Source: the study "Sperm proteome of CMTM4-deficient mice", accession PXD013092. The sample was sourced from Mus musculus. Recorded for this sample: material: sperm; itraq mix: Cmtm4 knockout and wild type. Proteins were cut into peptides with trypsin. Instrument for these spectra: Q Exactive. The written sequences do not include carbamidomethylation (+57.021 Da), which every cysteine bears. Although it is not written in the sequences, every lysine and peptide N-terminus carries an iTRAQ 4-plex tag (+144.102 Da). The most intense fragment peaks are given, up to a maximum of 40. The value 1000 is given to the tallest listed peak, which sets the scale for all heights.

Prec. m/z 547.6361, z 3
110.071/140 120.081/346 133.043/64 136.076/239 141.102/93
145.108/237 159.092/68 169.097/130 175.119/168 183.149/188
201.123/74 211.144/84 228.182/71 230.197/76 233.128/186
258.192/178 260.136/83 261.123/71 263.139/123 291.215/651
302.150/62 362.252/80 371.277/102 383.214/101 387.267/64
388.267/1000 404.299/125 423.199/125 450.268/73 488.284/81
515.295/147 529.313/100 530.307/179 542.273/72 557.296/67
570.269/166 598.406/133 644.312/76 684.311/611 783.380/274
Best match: DYFNVPYPLPK
Probability: 99%
Share of listed intensity explained: 65% | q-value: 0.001 | Organism: Mus musculus | Order not fixed by the main ion series: P6-Y7, P8-L9
Peak assignments: 120.081 is F immonium | 136.076 is Y immonium | 145.108 is intact tag | 183.149 is int(PL-CO) | 211.144 is int(PL) | 233.128 is int(PY-CO) | 260.136 is b1 | 261.123 is int(PY) | 291.215 is y1 | 388.267 is y2 | 423.199 is b2 | 542.273 is a3 | 570.269 is b3 | 598.406 is y4 | 684.311 is b4 | 783.380 is b5